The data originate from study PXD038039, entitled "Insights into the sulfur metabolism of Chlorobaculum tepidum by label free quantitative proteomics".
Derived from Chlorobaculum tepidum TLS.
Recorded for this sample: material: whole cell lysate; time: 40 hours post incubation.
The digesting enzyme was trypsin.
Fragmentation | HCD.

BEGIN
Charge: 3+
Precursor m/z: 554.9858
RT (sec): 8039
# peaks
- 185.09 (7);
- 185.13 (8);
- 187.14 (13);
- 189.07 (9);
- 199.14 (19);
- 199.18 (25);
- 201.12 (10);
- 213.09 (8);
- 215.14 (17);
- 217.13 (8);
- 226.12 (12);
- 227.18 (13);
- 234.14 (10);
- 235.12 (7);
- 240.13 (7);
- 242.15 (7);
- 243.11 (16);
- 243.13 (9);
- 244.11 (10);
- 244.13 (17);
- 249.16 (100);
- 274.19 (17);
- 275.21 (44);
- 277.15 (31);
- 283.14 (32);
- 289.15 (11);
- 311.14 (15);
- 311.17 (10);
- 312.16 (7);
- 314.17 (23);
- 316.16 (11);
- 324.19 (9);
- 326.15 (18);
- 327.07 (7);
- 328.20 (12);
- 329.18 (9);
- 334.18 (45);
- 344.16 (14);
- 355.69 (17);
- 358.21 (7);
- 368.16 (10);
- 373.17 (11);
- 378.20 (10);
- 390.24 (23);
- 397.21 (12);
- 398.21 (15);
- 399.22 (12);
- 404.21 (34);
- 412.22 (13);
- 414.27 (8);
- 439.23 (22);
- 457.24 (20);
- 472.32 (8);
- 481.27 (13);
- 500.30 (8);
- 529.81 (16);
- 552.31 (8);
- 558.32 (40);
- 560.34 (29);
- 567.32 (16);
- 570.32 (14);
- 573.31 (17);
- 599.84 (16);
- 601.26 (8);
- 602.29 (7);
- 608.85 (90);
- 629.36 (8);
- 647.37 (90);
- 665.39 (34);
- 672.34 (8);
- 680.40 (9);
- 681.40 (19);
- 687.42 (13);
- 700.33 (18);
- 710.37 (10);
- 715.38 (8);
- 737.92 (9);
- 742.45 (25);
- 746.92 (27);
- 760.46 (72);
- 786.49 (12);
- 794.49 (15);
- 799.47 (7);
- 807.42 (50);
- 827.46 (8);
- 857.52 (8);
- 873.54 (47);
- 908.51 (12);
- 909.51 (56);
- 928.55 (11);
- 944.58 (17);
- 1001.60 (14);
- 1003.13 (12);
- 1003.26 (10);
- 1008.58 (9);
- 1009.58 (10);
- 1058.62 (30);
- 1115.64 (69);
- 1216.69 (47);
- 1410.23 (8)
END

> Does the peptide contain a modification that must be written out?
No modifications to list.

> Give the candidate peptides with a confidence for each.
GIYLTGGGALLSGIDKK
Confidence: high

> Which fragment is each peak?
275.21 (y2), 390.24 (y3), 560.34 (y5), 647.37 (y6), 324.19 (y6²⁺), 760.46 (y7), 873.54 (y8), 944.58 (y9), 1001.60 (y10), 1058.62 (y11), 529.81 (y11²⁺), 1115.64 (y12), 558.32 (y12²⁺), 1216.69 (y13), 608.85 (y13²⁺), 665.39 (y14²⁺), 746.92 (y15²⁺), 334.18 (b3), 629.36 (y6-H2O), 742.45 (y7-H2O), 599.84 (y13-H2O²⁺), 737.92 (y15-H2O²⁺), 316.16 (b3-H2O), 185.13 (int. AL), 187.14 (int. LT-CO), 199.18 (int. LL-CO), 201.12 (int. LS), 215.14 (int. LT), 227.18 (int. LL), 242.15 (int. GAL), 243.11 (int. GGGA), 244.13 (int. DK), 249.16 (int. IY-CO), 277.15 (int. IY), 329.18 (int. LTGG), 373.17 (int. SGID), 378.20 (int. YLT)
Likely co-fragmented peptide: VVDLLGIYSK, 2+, precursor 553.83. Ions: 199.14 (b2), 234.14 (y2), 314.17 (b3), 397.21 (y3), 567.32 (y5), 680.40 (y6), 908.51 (y8)